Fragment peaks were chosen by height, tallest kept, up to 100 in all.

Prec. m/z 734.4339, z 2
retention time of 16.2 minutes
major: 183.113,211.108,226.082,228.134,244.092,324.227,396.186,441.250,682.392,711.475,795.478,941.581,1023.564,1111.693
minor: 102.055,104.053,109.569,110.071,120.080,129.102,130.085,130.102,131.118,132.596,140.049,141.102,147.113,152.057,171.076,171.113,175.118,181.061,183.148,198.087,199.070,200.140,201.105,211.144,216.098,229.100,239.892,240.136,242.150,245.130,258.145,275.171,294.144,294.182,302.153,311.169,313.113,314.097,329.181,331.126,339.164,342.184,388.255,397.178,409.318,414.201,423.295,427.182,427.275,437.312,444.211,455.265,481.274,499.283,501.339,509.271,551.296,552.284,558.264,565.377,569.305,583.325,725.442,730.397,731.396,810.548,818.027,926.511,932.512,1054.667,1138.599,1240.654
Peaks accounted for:
m/z 147.113: y1+ +K
m/z 275.171: y2+ +Q
m/z 388.255: y3+ +I
m/z 501.339: y4+ +L
m/z 711.475: y6+ +PL
m/z 810.548: y7+ +V
m/z 941.581: y8+ +M
m/z 1054.667: y9+ +L
m/z 1111.693: y10+ +G
m/z 244.092: b2+ +EN
m/z 414.201: b4+ +IG
m/z 129.102: y1-H2O+
m/z 130.085: y1-NH3+
m/z 258.145: y2-NH3+
m/z 226.082: b2-H2O+
m/z 339.164: b3-H2O+
m/z 396.186: b4-H2O+
m/z 397.178: b4-NH3+
m/z 509.271: b5-H2O+
m/z 102.055: a1+
m/z 216.098: a2+
m/z 329.181: a3+
m/z 302.153: internal GLM
m/z 324.227: internal PLL
m/z 423.295: internal VPLL
m/z 437.312: internal PLLI
m/z 441.250: internal LMVP
m/z 104.053: immonium M
ID: ENIGLMVPLLIQK (confident)
Mods: none | Precursor mass error: +0.1 ppm | Matched intensity: 41% | Bonds covered: 10 of 12 | Precursor neutral mass: 1466.853 Da

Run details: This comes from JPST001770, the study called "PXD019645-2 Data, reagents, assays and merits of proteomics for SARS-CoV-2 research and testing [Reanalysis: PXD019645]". The digestion used trypsin. Tandem mass spectra were obtained on Orbitrap Fusion Lumos.